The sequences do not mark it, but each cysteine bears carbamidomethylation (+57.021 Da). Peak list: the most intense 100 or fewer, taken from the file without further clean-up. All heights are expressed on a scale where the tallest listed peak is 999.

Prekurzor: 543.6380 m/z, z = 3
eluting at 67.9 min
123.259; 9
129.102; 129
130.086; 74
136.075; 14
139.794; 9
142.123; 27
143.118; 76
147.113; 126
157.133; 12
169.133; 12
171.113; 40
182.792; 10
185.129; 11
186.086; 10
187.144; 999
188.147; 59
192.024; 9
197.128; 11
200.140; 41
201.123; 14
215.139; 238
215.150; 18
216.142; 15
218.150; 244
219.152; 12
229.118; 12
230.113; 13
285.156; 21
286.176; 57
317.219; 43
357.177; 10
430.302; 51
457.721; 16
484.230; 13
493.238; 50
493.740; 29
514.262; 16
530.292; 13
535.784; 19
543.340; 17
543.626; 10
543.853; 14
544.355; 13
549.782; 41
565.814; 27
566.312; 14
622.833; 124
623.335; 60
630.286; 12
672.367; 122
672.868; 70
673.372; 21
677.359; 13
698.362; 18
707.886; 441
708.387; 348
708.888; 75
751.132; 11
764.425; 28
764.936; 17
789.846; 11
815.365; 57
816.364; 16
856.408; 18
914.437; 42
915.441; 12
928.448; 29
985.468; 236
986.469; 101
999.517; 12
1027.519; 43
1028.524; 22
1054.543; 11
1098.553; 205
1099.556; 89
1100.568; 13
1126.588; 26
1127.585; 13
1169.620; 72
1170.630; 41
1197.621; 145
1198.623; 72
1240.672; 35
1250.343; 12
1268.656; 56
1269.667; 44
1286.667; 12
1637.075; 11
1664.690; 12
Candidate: TLAVNAARDATDLVAK, 98%
Modifications: none
Elemental formula: C69H121N21O24
Monoisotopic mass: 1627.8893 Da
Error: +1.7 ppm
Explained intensity: 66%
Cleavages seen: 10 of 15
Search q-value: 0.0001
Source protein: T-complex protein 1 subunit alpha (LOC113496858, A0A7E5VV65)
Taxon: Trichoplusia ni
Identified fragments: 187.144 (a2); 707.886 (y14²⁺); 708.387 (y14²⁺+i); 218.150 (y2); 215.139 (b2); 129.102 (y1-H2O); 147.113 (y1); 622.833 (y12²⁺); 672.367 (y13²⁺); 143.118 (internal AV-CO); 708.888 (y14²⁺+2i); 130.086 (y1-NH3); 672.868 (y13²⁺+i); 623.335 (y12²⁺+i); 188.147 (a2+i); 286.176 (b3); 430.302 (y4); 317.219 (y3); 200.140 (y2-H2O); 171.113 (internal AV); 764.425 (y15²⁺); 565.814 (y11²⁺); 285.156 (internal AVN); 673.372 (y13²⁺+2i); 216.142 (b2+i); 201.123 (y2-NH3); 566.312 (y11²⁺+i); 530.292 (y10²⁺); 229.118 (internal DL); 219.152 (y2+i); 157.133 (internal LA-CO); 197.128 (b2-H2O); 185.129 (internal LA); 186.086 (internal NA)

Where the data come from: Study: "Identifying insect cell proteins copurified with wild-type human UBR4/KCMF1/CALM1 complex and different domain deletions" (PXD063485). The sample under study is from Trichoplusia ni. Sample details: strain: High Five cells; material: purified recombinant human UBR4/KCMF1/CALM1 complex with copurified insect proteins; extract: HisTrap affinity and size-exclusion purification. The proteins underwent trypsin digestion. The measurements used Orbitrap Exploris 480 as the mass spectrometer and HCD for fragmentation.